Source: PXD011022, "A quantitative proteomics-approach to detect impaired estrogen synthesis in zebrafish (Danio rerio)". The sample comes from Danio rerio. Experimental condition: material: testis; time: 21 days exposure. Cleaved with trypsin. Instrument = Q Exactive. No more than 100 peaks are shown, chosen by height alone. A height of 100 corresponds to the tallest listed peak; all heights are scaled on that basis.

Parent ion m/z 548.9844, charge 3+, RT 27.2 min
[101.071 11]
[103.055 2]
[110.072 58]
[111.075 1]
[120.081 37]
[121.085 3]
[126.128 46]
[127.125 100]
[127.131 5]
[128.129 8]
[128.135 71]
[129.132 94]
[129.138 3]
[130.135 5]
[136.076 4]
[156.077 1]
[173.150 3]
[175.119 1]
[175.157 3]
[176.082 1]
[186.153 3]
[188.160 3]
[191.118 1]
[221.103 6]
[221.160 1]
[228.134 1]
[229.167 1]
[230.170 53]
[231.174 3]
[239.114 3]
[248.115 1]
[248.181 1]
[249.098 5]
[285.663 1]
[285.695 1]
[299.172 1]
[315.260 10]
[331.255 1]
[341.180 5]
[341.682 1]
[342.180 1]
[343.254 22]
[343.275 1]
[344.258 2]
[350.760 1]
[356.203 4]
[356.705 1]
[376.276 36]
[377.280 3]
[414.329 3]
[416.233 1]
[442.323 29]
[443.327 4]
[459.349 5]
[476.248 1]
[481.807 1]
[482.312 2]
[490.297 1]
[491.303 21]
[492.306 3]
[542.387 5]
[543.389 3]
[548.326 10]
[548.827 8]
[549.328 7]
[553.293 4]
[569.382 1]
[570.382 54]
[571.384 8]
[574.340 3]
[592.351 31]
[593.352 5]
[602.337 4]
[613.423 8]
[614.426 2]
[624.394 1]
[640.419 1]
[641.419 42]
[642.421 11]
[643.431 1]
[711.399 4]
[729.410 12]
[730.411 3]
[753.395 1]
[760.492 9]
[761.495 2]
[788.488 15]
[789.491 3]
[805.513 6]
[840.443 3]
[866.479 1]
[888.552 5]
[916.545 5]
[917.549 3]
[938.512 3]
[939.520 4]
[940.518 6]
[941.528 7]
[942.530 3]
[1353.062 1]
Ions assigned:
376.276	y_1+ +K(tmt)
491.303	y_2+ +D
592.351	y_3+ +T
729.410	y_4+ +H
343.254	b_1+ +(tmt)-L
442.323	b_2+ +V
570.382	b_3+ +Q
641.419	b_4+ +A
788.488	b_5+ +F
916.545	b_6+ +Q
574.340	y_3-H2O+
711.399	y_4-H2O+
356.203	y_4-H2O++
840.443	y_5-NH3+
624.394	b_4-NH3+
315.260	a_1+
414.329	a_2+
542.387	a_3+
613.423	a_4+
760.492	a_5+
888.552	a_6+
221.103	internal-HT-H2O
228.134	internal-VQ
239.114	internal-HT
299.172	internal-VQA
101.071	immonium Q
110.072	immonium H
120.081	immonium F
230.170	whole tag
126.128	reporter
127.125	reporter
127.131	reporter
128.129	reporter
128.135	reporter
129.132	reporter
129.138	reporter
130.135	reporter
111.075	immonium H 13C
121.085	immonium F 13C
231.174	whole tag 13C
344.258	b_1+ 13C
356.705	y_4-H2O++ 13C
377.280	y_1+ 13C
443.327	b_2+ 13C
492.306	y_2+ 13C
543.389	a_3+ 13C
571.384	b_3+ 13C
593.352	y_3+ 13C
614.426	a_4+ 13C
642.421	b_4+ 13C
730.411	y_4+ 13C
761.495	a_5+ 13C
789.491	b_5+ 13C
917.549	b_6+ 13C
Putative peptide: (tmt)-LVQAFQHTDK(tmt), 0.99
Modified residues: a TMT 6/10/11-plex tag on the N-terminus and a TMT 6/10/11-plex tag on K10
Molecular formula: C69[13C]8H123N17[15N]2O20
Matched intensity: 87%
Cleavages seen: 9 of 9
Protein's organism: Danio rerio
Observed mass: 1643.931 Da
Residues whose order the peaks leave open: none